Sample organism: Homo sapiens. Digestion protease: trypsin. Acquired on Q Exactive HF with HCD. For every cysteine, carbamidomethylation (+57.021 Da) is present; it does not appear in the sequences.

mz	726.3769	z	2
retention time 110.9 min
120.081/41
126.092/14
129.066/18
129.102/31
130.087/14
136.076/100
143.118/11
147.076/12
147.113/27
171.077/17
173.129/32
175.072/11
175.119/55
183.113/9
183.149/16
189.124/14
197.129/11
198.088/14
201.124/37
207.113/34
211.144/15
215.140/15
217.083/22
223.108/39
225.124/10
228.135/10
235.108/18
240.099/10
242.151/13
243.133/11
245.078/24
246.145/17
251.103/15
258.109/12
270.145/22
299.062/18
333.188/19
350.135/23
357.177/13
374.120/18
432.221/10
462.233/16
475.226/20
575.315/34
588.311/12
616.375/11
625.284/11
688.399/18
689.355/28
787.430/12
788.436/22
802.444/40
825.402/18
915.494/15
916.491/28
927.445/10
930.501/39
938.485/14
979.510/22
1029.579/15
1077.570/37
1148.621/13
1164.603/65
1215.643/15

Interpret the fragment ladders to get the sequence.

The precursor ion (m/z 726.3769, charge 2+) has a neutral mass of 1450.739 Da.

The y series is read from the C-terminus and starts from water plus a proton (19.018):
y1 175.119: +156.101 = R
y3 333.188: +158.069 = possibly A + S, or G + T
y4 462.233: +129.045 = E
y5 575.315: +113.082 = L/I
y6 688.399: +113.084 = L/I
y7 802.444: +114.045 = N
y8 930.501: +128.057 = Q
y9 1077.570: +147.069 = F
y10 1164.603: +87.033 = S
Step from the final y ion to the whole peptide (MH+): 287.14 = possibly M + R, or T + W

Putting the steps together: [287.14 Da]SFQNLLE[158.069 Da]R. This is not a full sequence. Leu and Ile weigh the same, so both are written L.

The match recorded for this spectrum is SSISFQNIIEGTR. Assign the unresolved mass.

SSI weighs 287.148, for the gap of 287.14.
GT weighs 158.069, for the gap of 158.069.
Total: 1450.742 Da calculated, 1450.739 Da from the precursor.

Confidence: 99%
Peak assignments: 175.119 = y1; 333.188 = y3; 462.233 = y4; 575.315 = y5; 688.399 = y6; 802.444 = y7; 930.501 = y8; 1077.570 = y9; 1164.603 = y10; 175.072 = b2; 270.145 = b3-H2O; 357.177 = b4-H2O; 147.076 = a2; 120.081 = F immonium